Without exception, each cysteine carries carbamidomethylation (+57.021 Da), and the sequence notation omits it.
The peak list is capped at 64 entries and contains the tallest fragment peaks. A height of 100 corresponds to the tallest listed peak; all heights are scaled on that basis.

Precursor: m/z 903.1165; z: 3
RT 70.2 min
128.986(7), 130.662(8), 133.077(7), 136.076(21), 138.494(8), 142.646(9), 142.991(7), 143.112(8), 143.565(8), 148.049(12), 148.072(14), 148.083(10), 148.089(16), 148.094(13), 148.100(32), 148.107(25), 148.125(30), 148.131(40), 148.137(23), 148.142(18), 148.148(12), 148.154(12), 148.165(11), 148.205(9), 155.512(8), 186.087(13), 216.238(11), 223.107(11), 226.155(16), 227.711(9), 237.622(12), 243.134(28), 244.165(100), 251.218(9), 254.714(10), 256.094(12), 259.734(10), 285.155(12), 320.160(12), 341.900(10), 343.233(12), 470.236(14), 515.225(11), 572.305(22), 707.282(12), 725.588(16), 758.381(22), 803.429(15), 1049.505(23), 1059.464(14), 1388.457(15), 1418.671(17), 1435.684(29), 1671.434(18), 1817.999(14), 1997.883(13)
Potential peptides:
- IEAGYVAVGQNAVGTDLYQWDNVPK | 90%
Formula: C122H183N31O39
Calculated mass: 2706.3289 Da
Precursor error: -0.5 ppm
Explained intensity: 36%
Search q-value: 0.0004
Source protein: Ferrienterobactin receptor (fepA, P05825)
Location: 558-582
Precursor neutral mass: 2706.328 Da
Fragment matches: 244.165: y2; 343.233: y3; 572.305: y5; 758.381: y6; 1049.505: y8; 1435.684: y12; 243.134: b2; 803.429: b8; 226.155: y2-H2O; 285.155: int. VGQ; 320.160: int. GYV; 515.225: int. WDNV; 136.076: immonium Y

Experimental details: Taxon: Escherichia coli. Recorded for this sample: run type: fraction series; strain: K12; material: cells; treatment: photo-leucine labelling and in-cell UV crosslinking; dose: 0.75 mM photo-leucine; time: 22 h growth; medium: M9 minimal medium with 0.2% glucose; extract: membrane fraction, crosslinked peptides enriched by SCX and SEC; fraction: SCX20_SEC10. Enzymatic digestion was performed using trypsin. Data acquired on Orbitrap Fusion Lumos.